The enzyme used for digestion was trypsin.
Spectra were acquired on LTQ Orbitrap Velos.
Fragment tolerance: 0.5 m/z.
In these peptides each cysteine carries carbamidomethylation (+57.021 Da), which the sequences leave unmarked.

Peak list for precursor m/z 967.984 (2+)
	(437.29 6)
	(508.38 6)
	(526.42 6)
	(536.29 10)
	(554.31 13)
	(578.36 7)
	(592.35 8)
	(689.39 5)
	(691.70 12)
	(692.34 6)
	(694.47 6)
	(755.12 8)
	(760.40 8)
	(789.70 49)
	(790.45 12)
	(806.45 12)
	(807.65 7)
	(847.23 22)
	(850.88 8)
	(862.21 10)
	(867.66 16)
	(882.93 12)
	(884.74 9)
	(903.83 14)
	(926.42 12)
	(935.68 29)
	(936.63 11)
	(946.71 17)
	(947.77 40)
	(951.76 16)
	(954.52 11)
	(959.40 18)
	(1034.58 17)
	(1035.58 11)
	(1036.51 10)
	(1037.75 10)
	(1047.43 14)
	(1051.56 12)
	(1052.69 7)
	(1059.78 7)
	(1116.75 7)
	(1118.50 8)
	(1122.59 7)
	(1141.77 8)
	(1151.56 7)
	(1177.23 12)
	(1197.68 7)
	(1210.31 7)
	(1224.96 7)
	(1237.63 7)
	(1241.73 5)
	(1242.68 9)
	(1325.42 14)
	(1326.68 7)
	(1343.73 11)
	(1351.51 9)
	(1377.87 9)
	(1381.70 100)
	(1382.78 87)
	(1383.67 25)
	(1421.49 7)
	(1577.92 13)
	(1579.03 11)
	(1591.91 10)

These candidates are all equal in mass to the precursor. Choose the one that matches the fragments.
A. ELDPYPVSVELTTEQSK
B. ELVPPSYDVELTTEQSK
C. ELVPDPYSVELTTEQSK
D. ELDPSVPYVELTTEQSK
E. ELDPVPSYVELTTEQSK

E fits best. b and y ions matched: 10 for A, 9 for B, 11 for C, 11 for D and 14 for E.

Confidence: 0.99
Peak identities:
1381.70 → y(12)
1382.78 → y(12) isotope
789.70 → y(14)++
847.23 → y(15)++
1034.58 → y(9)
903.83 → y(16)++
554.31 → b(5)
1577.92 → y(14)
691.70 → y(12)++
806.45 → y(7)
1035.58 → y(9) isotope
1343.73 → b(12)
1579.03 → y(14) isotope
536.29 → b(5)-H2O
1242.68 → b(11)
592.35 → y(5)
1197.68 → y(10)
1326.68 → b(12)-NH3
437.29 → b(4)-H2O
526.42 → a(5)